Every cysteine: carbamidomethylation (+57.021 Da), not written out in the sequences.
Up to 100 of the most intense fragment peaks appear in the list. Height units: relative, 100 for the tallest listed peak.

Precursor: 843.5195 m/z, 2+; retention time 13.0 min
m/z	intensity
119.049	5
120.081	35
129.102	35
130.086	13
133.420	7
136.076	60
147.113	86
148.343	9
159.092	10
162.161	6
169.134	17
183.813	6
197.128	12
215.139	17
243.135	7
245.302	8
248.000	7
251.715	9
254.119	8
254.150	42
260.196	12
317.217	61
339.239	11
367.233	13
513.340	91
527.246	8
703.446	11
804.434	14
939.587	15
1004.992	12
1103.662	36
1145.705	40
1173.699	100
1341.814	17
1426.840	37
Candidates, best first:
* RLLLLSSVGYAPVGLK, 0.90
Modified residues: none
Monoisotopic mass: 1685.0240 Da
Precursor mass error: +0.3 ppm
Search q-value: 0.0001
Source protein: DNA-directed RNA polymerase subunit alpha (rpoA, P56001)
Residues: 45-60
Species: Helicobacter pylori
Observed mass: 1685.024 Da
Matched peaks: 1173.699 -> b11 | 513.340 -> y5 | 147.113 -> y1 | 317.217 -> y3 | 136.076 -> Y immonium | 254.150 -> int(PVG) | 1145.705 -> a11 | 1426.840 -> b14 | 129.102 -> y1-H2O | 169.134 -> int(PV-CO) | 939.587 -> b9 | 367.233 -> int(PVGL) | 130.086 -> y1-NH3 | 197.128 -> int(PV) | 260.196 -> y2

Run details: Sample conditions: organism: Helicobacter pylori. The peptides come from proteins digested with trypsin.